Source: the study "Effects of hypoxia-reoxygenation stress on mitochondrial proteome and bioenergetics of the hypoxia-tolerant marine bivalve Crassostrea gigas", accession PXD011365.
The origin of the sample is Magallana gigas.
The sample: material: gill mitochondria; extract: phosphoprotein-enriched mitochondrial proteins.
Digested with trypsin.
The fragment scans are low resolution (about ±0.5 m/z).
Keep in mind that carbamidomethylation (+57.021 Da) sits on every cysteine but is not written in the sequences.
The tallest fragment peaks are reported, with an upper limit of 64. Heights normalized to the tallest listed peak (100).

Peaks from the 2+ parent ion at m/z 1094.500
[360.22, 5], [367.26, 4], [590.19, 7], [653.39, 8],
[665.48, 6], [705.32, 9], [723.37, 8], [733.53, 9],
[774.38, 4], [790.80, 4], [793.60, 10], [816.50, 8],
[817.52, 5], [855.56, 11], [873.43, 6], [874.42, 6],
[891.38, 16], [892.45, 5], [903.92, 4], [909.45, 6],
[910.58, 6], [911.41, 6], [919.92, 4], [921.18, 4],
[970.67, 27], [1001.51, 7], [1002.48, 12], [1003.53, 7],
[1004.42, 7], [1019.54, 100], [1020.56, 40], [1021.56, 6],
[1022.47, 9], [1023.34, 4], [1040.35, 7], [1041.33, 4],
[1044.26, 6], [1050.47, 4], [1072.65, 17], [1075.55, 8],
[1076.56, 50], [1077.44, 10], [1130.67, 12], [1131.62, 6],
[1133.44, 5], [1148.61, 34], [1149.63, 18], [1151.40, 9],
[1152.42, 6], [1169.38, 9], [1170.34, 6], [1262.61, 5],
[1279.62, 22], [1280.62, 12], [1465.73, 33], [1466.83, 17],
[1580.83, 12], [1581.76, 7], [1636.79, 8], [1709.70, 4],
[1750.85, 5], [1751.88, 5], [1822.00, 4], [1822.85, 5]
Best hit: TFTEEDWMEPEKLNAYGK (secure, 99%)
PTMs: none
Chemical formula: C98H142N22O33S
Theoretical neutral mass: 2186.9830 Da
Cleavages seen: 13 of 17
Measured neutral mass: 2186.985 Da
Peak identities:
367.26	y3
665.48	y6
793.60	y7
1019.54	y9
1148.61	y10
1279.62	y11
1465.73	y12
733.53	y12++
1580.83	y13
790.80	y13++
1709.70	y14
855.56	y14++
919.92	y15++
970.67	y16++
723.37	b6
909.45	b7
1040.35	b8
1169.38	b9
1636.79	b13
1750.85	b14
1001.51	y9-H2O
1002.48	y9-NH3
1130.67	y10-H2O
1262.61	y11-NH3
590.19	b5-H2O
705.32	b6-H2O
891.38	b7-H2O
1022.47	b8-H2O
1151.40	b9-H2O
892.45	b7-H2O 13C
1003.53	y9-NH3 13C
1020.56	y9 13C
1041.33	b8 13C
1149.63	y10 13C
1152.42	b9-H2O 13C
1170.34	b9 13C
1280.62	y11 13C
1466.83	y12 13C
1581.76	y13 13C
1751.88	b14 13C